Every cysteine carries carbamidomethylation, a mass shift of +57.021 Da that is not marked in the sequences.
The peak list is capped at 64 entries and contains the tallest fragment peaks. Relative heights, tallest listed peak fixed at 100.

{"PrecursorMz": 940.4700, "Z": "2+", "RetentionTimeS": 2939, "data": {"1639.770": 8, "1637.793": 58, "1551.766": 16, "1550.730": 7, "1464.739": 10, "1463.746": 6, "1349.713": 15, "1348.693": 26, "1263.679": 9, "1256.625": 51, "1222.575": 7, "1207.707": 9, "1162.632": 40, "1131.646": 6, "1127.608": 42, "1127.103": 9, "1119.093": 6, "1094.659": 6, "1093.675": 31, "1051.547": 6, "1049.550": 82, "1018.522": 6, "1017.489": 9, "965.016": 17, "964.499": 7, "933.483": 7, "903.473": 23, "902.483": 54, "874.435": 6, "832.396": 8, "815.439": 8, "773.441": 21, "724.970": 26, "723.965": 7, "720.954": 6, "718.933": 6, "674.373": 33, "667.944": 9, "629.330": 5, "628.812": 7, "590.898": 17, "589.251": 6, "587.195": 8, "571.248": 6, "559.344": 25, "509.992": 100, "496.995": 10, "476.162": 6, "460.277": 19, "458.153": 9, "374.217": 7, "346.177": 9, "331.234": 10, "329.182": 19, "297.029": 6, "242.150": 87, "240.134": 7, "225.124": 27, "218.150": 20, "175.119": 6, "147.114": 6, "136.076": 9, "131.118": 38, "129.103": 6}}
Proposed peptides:
* LQSSDGEIFEVDVEIAK with an M+1 precursor, very likely
Modifications: none; Share of listed intensity explained: 45%; Bond coverage: 13 of 16; Protein match: S-phase kinase-associated protein 1 (SKP1, P63208); Precursor neutral mass: 1878.925 Da (M+1 peak); Order not shown by the fragments: L1-Q2, S4-D5, G6-E7
Assigned peaks: {"y1": 147.114, "y2": 218.150, "y3": 331.234, "y4": 460.277, "y5": 559.344, "y6": 674.373, "y7": 773.441, "y8": 902.483, "y9": 1049.550, "y10": 1162.632, "y12": 1348.693, "y15": 1637.793, "b2": 242.150, "b3": 329.182, "y1-H2O": 129.103, "b2-NH3": 225.124}

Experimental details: In terms of species, the sample is from Homo sapiens. Enzyme used for proteolysis: trypsin. Fragmentation was done with HCD.